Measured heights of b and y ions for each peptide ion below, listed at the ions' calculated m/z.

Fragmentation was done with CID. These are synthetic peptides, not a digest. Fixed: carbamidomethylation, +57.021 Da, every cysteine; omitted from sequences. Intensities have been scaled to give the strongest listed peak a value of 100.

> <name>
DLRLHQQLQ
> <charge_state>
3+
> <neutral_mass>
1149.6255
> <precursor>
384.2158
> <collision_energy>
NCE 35
147.0764 13 = y1
260.1605 2 = y2
446.2434 21 = b7²⁺
461.7645 2 = y7²⁺
502.7854 100 = b8²⁺
END

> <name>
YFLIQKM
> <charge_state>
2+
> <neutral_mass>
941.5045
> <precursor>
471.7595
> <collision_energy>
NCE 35
150.0583 4 = y1
278.1533 8 = y2
311.1390 48 = b2
316.6936 1 = y5²⁺
390.2278 4 = y6²⁺
397.2340 6 = b6²⁺
406.2119 16 = y3
424.2231 23 = b3
519.2960 30 = y4
537.3071 7 = b4
632.3800 100 = y5
665.3657 9 = b5
779.4484 5 = y6
793.4607 9 = b6
END

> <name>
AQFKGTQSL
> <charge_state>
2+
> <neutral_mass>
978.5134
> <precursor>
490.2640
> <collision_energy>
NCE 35
200.1030 40 = b2
219.1339 30 = y2
347.1925 17 = y3
381.2007 5 = b7²⁺
424.7167 33 = b8²⁺
448.2402 1 = y4
454.7455 8 = y8²⁺
475.2664 7 = b4
505.2617 6 = y5
633.3566 25 = y6
761.3940 44 = b7
780.4250 100 = y7
848.4261 11 = b8
END

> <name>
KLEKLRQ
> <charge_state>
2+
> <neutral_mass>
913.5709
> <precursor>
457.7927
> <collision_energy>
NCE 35
147.0764 15 = y1
242.1863 12 = b2
272.6819 1 = y4²⁺
303.1775 3 = y2
306.7076 2 = b5²⁺
371.2289 12 = b3
384.7581 13 = b6²⁺
393.7452 15 = y6²⁺
416.2616 14 = y3
499.3239 5 = b4
544.3566 18 = y4
612.4079 73 = b5
673.3992 100 = y5
768.5090 16 = b6
786.4832 56 = y6
END

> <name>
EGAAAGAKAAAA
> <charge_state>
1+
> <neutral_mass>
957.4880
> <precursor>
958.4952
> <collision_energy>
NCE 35
400.1827 2 = b5
431.2613 8 = y5
457.2041 3 = b6
502.2984 2 = y6
528.2413 18 = b7
559.3198 7 = y7
630.3569 5 = y8
656.3362 14 = b8
701.3940 2 = y9
727.3734 60 = b9
798.4105 84 = b10
869.4476 100 = b11
END

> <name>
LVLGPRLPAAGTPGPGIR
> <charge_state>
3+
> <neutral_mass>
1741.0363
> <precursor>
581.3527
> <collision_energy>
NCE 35
213.1598 20 = b2
298.6794 43 = y6²⁺
326.2438 6 = b3
349.2032 3 = y7²⁺
383.2653 7 = b4
413.2325 1 = y9²⁺
423.7816 17 = b8²⁺
442.2773 10 = y4
459.3002 4 = b9²⁺
494.8188 14 = b10²⁺
497.2774 1 = y11²⁺
499.2987 17 = y5
523.3295 9 = b11²⁺
573.8533 70 = b12²⁺
596.3515 93 = y6
622.3797 1 = b13²⁺
650.8904 3 = b14²⁺
680.3964 20 = y14²⁺
697.3992 3 = y7
708.9072 13 = y15²⁺
727.9276 4 = b16²⁺
749.5032 6 = b7
754.4206 7 = y8
765.4492 100 = y16²⁺
784.4696 3 = b17²⁺
814.9834 1 = y17²⁺
846.5560 1 = b8
917.5931 4 = b9
988.6302 6 = b10
1045.6517 3 = b11
1146.6993 14 = b12
END

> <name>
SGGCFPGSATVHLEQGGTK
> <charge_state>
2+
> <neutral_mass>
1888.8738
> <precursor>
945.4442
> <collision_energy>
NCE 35
362.2034 6 = y4
484.7616 3 = y9²⁺
490.2620 6 = y5
509.1813 9 = b5
570.8040 3 = y11²⁺
579.7535 1 = b12²⁺
606.2341 3 = b6
614.3200 1 = y12²⁺
619.3046 7 = y6
636.2955 3 = b13²⁺
642.8307 3 = y13²⁺
663.2555 3 = b7
691.3572 24 = y14²⁺
700.8168 3 = b14²⁺
732.3887 21 = y7
750.2875 3 = b8
764.8914 17 = y15²⁺
793.3568 1 = b16²⁺
821.3246 6 = b9
844.9067 14 = y16²⁺
869.4476 46 = y8
872.3914 3 = b18²⁺
873.4174 9 = y17²⁺
901.9282 21 = y18²⁺
922.3723 13 = b10
968.5160 13 = y9
1021.4407 6 = b11
1069.5636 16 = y10
1140.6007 13 = y11
1158.4996 7 = b12
1227.6328 9 = y12
1271.5837 13 = b13
1284.6543 10 = y13
1381.7070 100 = y14
1400.6263 19 = b14
1528.7754 6 = y15
1642.7278 4 = b17
1743.7755 3 = b18
END

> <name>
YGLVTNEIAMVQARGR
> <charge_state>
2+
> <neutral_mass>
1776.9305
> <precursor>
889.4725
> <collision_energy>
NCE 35
334.1761 48 = b3
388.2415 14 = y3
433.2445 10 = b4
444.7452 14 = y8²⁺
459.2786 19 = y4
501.2873 62 = y9²⁺
534.2922 10 = b5
565.8086 14 = y10²⁺
587.3372 33 = y5
622.8300 33 = y11²⁺
648.3351 10 = b6
673.3539 71 = y12²⁺
686.4056 38 = y6
722.8881 71 = y13²⁺
777.3777 33 = b7
779.4301 71 = y14²⁺
802.4167 19 = b15²⁺
807.9409 29 = y15²⁺
817.4461 48 = y7
961.4989 14 = b9
1001.5673 100 = y9
1092.5394 14 = b10
1130.6099 29 = y10
1191.6078 14 = b11
1244.6528 29 = y11
1319.6664 5 = b12
1345.7004 43 = y12
1546.8046 43 = b14
1603.8260 38 = b15
END

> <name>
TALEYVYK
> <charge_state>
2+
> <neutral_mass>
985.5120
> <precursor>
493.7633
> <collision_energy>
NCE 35
147.1128 2 = y1
173.0921 25 = b2
286.1761 6 = b3
310.1761 7 = y2
351.1789 2 = y5²⁺
407.7209 16 = y6²⁺
409.2445 4 = y3
415.2187 5 = b4
443.2395 2 = y7²⁺
572.3079 13 = y4
578.2820 2 = b5
677.3505 4 = b6
701.3505 29 = y5
814.4345 100 = y6
840.4138 3 = b7
885.4716 3 = y7
END

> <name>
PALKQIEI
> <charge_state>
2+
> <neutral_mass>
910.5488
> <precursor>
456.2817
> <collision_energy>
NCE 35
132.1019 6 = y1
169.0972 17 = b2
261.1445 9 = y2
269.6710 3 = b5²⁺
282.1812 9 = b3
326.2130 11 = b6²⁺
374.2286 3 = y3
390.7343 100 = b7²⁺
410.2762 9 = b4
538.3348 9 = b5
630.3821 11 = y5
651.4188 46 = b6
743.4662 37 = y6
780.4614 60 = b7
814.5033 14 = y7
END

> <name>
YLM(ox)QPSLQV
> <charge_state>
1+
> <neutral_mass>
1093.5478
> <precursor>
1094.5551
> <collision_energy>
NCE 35
424.1901 3 = b3
543.3137 77 = y5
552.2487 12 = b4
649.3014 3 = b5
671.3723 13 = y6
736.3334 7 = b6
818.4077 17 = y7
849.4175 71 = b7
931.4918 1 = y8
977.4761 100 = b8
END

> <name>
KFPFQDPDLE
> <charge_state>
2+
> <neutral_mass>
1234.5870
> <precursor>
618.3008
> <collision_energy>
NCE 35
261.1445 14 = y2
276.1707 26 = b2
373.2234 6 = b3
376.1714 3 = y3
430.7187 2 = b7²⁺
473.2242 46 = y4
488.2322 12 = b8²⁺
520.2918 15 = b4
544.7742 57 = b9²⁺
588.2512 48 = y5
648.3504 35 = b5
716.3098 22 = y6
763.3774 48 = b6
860.4301 6 = b7
863.3781 14 = y7
960.4309 100 = y8
975.4570 31 = b8
1088.5411 71 = b9
1107.4993 2 = y9
END

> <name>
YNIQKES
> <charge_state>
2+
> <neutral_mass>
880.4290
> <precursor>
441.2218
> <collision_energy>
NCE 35
235.0925 5 = y2
278.1135 92 = b2
302.6687 4 = y5²⁺
359.6901 2 = y6²⁺
363.1874 26 = y3
388.7005 41 = b6²⁺
391.1976 28 = b3
491.2460 52 = y4
519.2562 12 = b4
604.3301 100 = y5
647.3511 7 = b5
718.3730 9 = y6
776.3937 31 = b6
END